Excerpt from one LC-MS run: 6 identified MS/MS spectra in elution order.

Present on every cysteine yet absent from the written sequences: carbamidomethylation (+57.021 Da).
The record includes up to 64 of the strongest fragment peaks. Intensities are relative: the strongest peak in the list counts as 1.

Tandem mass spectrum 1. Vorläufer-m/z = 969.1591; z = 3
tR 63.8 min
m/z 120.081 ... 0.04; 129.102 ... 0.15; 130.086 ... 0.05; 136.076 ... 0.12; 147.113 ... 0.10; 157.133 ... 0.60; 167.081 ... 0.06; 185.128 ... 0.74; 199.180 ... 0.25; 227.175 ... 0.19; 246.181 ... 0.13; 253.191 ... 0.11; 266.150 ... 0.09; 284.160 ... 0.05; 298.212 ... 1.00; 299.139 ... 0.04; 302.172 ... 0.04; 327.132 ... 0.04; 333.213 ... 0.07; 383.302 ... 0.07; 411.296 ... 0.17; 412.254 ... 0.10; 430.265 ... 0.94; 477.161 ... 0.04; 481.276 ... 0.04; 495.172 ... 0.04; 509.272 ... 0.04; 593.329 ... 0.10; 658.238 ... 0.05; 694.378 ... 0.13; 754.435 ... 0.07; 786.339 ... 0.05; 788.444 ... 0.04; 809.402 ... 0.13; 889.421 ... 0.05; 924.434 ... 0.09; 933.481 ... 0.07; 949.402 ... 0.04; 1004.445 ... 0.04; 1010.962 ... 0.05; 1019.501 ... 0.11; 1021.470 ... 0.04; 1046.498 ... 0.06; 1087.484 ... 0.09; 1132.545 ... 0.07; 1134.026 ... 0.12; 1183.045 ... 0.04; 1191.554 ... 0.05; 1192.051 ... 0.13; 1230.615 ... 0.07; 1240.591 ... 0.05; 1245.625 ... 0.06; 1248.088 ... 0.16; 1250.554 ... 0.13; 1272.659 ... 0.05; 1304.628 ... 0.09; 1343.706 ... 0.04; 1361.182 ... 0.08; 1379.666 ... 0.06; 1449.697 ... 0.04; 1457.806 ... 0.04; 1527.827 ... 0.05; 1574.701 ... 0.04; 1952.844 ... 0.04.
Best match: AILILDNDGDRLFAKYYDDTYPSVK (prob. 99%)
Interpreted peaks: {"120.081": "F immonium", "129.102": "y1-H2O", "130.086": "y1-NH3", "136.076": "Y immonium", "147.113": "y1", "157.133": "a2", "185.128": "b2", "199.180": "int(IL-CO)", "227.175": "int(IL)", "246.181": "y2", "266.150": "int(PSV-H2O)", "284.160": "int(PSV)", "298.212": "b3", "299.139": "int(YY-CO)", "327.132": "int(YY)", "333.213": "y3", "383.302": "a4", "411.296": "b4", "412.254": "y4-H2O", "430.265": "y4", "495.172": "int(YDDT)", "593.329": "y5", "694.378": "y6", "809.402": "y7", "924.434": "y8", "933.481": "y15^2", "1019.501": "y17^2", "1087.484": "y9", "1134.026": "y19^2", "1183.045": "y20-NH3^2", "1191.554": "y20^2", "1192.051": "y20^2 isotope", "1248.088": "y21^2", "1250.554": "y10", "1304.628": "y22^2", "1361.182": "y23^2", "1449.697": "y12", "1527.827": "b14"}

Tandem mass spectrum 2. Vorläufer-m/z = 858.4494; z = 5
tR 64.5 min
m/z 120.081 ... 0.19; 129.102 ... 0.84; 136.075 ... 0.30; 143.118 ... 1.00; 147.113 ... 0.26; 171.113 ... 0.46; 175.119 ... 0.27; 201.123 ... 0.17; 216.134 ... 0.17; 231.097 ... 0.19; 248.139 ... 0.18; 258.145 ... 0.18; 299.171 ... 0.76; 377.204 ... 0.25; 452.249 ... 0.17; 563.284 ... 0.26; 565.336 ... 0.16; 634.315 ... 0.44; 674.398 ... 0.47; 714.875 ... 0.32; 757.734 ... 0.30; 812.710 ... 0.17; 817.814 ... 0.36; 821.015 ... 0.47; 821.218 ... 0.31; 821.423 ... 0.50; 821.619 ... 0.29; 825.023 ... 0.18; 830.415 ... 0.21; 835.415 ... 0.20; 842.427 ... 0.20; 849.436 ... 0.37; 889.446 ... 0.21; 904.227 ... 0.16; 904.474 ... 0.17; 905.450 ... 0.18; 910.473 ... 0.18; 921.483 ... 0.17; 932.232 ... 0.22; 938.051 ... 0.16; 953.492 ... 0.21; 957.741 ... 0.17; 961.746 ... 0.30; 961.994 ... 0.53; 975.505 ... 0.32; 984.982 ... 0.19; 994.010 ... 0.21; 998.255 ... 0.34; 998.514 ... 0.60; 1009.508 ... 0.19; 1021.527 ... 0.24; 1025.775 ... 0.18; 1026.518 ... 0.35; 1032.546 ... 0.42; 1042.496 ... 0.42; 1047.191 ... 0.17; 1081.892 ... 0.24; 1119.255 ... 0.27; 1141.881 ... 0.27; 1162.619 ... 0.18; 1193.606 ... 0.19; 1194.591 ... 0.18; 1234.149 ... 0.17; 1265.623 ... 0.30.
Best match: AVQFTEEKLGQAEKTELDAHLENLLSKAECTKIWTEK (prob. 90%)
Interpreted peaks: {"120.081": "F immonium", "129.102": "y1-H2O", "143.118": "a2", "147.113": "y1", "171.113": "b2", "258.145": "y2-H2O", "299.171": "b3", "377.204": "y3", "563.284": "y4", "757.734": "y19^3", "910.473": "y23^3", "975.505": "y16^2", "1009.508": "b18^2", "1119.255": "y29^3", "1193.606": "y20^2", "1194.591": "y9", "1265.623": "y10"}

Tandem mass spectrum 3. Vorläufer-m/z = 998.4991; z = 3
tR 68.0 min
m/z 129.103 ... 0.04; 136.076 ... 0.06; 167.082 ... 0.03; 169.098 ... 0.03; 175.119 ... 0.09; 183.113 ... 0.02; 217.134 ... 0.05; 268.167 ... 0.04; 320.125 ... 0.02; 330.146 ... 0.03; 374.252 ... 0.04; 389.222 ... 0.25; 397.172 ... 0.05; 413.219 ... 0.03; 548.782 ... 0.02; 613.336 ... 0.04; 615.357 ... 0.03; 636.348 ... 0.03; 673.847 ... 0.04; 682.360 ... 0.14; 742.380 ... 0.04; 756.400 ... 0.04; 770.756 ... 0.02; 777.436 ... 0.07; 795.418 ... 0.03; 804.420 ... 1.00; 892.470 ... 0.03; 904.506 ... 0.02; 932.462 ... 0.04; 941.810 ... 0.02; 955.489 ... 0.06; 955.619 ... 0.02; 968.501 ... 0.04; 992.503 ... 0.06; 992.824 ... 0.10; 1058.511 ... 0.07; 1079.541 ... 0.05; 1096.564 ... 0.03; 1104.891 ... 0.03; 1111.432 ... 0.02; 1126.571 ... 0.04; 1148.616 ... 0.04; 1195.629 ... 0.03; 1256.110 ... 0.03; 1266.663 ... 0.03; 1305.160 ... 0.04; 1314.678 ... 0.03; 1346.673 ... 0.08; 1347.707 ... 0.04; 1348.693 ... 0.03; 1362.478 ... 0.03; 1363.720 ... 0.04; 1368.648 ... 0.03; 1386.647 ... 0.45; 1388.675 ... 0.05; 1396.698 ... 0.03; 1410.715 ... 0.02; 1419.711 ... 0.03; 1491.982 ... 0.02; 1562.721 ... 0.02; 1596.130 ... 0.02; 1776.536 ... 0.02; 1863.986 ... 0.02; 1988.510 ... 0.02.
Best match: EVRVEESTQVGGDPFPAVFGDFLGRER (prob. 90%)
Interpreted peaks: {"169.098": "int(PA)", "175.119": "y1", "268.167": "int(PAV)", "320.125": "int(FGD)", "389.222": "y6^2", "413.219": "int(PFPA)", "548.782": "y9^2", "613.336": "b5", "673.847": "y12-NH3^2", "682.360": "y12^2", "742.380": "b6", "777.436": "y6", "795.418": "y14-H2O^2", "804.420": "y14^2", "892.470": "y7", "932.462": "y8-NH3", "955.489": "y26^3", "968.501": "y18^2", "992.503": "precursor-H2O^3", "992.824": "precursor-NH3^3", "1058.511": "b9", "1079.541": "y9-NH3", "1096.564": "y9", "1126.571": "y21^2", "1195.629": "y10", "1266.663": "y11", "1305.160": "y24^2", "1346.673": "y12-NH3", "1363.720": "y12", "1368.648": "b13-H2O", "1386.647": "b13"}

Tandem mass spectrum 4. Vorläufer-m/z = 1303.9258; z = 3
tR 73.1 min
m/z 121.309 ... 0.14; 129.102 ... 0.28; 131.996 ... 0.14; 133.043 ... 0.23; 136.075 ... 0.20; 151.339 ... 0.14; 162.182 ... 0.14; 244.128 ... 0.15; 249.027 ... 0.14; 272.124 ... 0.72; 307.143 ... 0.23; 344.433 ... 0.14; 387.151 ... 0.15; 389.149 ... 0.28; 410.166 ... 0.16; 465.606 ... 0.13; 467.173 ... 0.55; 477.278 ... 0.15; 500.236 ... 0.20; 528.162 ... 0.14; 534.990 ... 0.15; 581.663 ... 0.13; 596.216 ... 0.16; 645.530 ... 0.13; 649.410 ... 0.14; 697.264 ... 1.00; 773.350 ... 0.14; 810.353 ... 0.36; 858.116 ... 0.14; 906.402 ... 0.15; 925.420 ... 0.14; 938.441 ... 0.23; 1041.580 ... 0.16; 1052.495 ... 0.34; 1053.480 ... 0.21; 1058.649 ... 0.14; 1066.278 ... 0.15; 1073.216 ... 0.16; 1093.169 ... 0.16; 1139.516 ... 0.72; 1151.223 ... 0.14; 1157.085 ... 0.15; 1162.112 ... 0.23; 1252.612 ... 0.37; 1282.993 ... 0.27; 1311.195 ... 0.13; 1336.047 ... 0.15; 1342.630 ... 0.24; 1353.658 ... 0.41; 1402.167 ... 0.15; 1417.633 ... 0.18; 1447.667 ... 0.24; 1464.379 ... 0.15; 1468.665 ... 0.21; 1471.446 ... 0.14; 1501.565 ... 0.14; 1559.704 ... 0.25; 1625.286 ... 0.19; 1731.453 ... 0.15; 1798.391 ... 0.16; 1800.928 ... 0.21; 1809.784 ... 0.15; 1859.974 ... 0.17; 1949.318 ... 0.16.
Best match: GDVLDCLQDGEKIMSYICSQQDTLSNKITECCK at M+1 (prob. 85%)
Interpreted peaks: {"129.102": "y1-H2O", "133.043": "C(cam) immonium", "136.075": "Y immonium", "244.128": "a3", "272.124": "b3", "307.143": "y2", "389.149": "int(LDC)", "467.173": "y3", "500.236": "b5", "596.216": "y4", "697.264": "y5", "773.350": "b7", "810.353": "y6", "938.441": "y7", "1052.495": "y8", "1139.516": "y9", "1252.612": "y10", "1353.658": "y11", "1468.665": "y12", "1559.704": "y26-H2O^2"}

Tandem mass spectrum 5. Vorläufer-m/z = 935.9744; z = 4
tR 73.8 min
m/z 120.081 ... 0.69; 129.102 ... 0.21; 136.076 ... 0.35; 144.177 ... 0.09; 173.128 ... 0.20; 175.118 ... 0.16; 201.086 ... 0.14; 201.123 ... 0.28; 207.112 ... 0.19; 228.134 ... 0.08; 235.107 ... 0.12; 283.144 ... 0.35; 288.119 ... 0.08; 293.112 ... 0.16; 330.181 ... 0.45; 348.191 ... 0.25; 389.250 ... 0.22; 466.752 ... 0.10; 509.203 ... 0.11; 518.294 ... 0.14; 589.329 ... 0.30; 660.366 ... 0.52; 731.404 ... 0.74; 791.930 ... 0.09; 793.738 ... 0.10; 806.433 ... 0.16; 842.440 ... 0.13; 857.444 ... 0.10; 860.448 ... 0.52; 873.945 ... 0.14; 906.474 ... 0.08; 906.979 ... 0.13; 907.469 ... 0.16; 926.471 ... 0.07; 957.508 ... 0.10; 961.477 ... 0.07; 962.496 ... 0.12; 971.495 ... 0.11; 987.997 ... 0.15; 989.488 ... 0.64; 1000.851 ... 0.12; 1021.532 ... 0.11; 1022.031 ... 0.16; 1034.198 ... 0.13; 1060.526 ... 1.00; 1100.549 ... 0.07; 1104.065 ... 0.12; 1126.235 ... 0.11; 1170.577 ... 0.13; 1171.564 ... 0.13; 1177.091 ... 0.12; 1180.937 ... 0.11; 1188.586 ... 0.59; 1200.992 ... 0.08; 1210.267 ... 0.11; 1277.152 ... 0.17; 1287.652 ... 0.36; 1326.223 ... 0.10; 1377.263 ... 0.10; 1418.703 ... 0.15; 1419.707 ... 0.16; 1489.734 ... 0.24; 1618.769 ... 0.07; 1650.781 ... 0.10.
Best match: LSFYETGEIPRKNLDVMKEAMVQAEEAAAEITR at M+1 (prob. 85%)
Interpreted peaks: {"120.081": "F immonium", "136.076": "Y immonium", "173.128": "a2", "175.118": "y1", "201.086": "int(EA)", "201.123": "b2", "207.112": "int(SF-CO)", "228.134": "int(NL)", "235.107": "int(SF)", "288.119": "int(ETG)", "293.112": "int(YE)", "330.181": "b3-H2O", "348.191": "b3", "389.250": "y3", "518.294": "y4", "589.329": "y5", "660.366": "y6", "731.404": "y7", "842.440": "y8-H2O", "860.448": "y8", "873.945": "y16^2", "989.488": "y9", "1034.198": "y28^3", "1060.526": "y10", "1170.577": "y11-H2O", "1171.564": "y11-NH3", "1188.586": "y11", "1287.652": "y12", "1418.703": "y13", "1419.707": "y13 isotope", "1489.734": "y14", "1618.769": "y15"}

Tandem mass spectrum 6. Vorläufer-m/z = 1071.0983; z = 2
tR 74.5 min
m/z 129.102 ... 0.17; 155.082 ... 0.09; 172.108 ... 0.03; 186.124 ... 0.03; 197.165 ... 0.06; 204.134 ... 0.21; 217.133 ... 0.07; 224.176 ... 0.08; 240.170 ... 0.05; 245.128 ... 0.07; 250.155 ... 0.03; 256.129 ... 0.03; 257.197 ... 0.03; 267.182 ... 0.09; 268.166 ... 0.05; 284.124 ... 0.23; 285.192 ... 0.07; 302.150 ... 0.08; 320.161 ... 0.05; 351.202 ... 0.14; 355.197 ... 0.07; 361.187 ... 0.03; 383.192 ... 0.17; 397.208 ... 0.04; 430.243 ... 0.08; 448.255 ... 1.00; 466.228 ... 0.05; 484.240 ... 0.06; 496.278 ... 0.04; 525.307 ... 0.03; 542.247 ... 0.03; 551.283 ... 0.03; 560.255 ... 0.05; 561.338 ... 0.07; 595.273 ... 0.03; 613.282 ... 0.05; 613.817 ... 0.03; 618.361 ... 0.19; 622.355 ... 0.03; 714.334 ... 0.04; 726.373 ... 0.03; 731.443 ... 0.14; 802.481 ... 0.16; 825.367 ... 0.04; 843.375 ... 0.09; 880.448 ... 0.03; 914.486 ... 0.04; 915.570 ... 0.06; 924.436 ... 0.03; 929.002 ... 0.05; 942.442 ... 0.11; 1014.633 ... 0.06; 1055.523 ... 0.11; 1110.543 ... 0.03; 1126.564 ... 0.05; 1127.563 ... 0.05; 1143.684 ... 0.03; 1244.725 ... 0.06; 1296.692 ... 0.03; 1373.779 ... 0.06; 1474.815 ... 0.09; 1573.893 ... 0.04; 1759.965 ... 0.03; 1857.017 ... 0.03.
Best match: [Carbamyl]-KLPGEVTETEVIALGLPFGK (prob. 99%)
Interpreted peaks: {"129.102": "y1-H2O", "155.082": "int(PG)", "172.108": "b1", "186.124": "y2-H2O", "204.134": "y2", "217.133": "int(PF-CO)", "245.128": "int(PF)", "257.197": "a2", "267.182": "b2-H2O", "268.166": "b2-NH3", "284.124": "int(PGE)", "285.192": "b2", "302.150": "int(PFG)", "351.202": "y3", "383.192": "int(PGEV)", "397.208": "int(LPGE)", "430.243": "y4-H2O", "448.255": "y4", "484.240": "int(PGEVT)", "551.283": "b5-NH3", "561.338": "y5", "613.282": "int(PGEVTE)", "613.817": "b11^2", "618.361": "y6", "731.443": "y7", "802.481": "y8", "880.448": "b8-NH3", "915.570": "y9", "929.002": "y18^2", "1014.633": "y10", "1127.563": "b10", "1143.684": "y11", "1244.725": "y12", "1373.779": "y13", "1474.815": "y14", "1573.893": "y15", "1857.017": "y18"}

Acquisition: The sample derives from Homo sapiens. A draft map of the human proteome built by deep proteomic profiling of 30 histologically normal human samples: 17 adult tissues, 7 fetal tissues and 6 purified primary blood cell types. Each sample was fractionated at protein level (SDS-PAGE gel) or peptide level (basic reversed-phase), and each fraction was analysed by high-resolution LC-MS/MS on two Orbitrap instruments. Experimental condition: clinical group: histologically normal; time: fetal; material: ovary; extract: basic reversed-phase peptide fractionation; method: basic reversed-phase fractionation, LTQ Orbitrap Elite; fraction: 13. The protease here was trypsin. Fragmentation: HCD.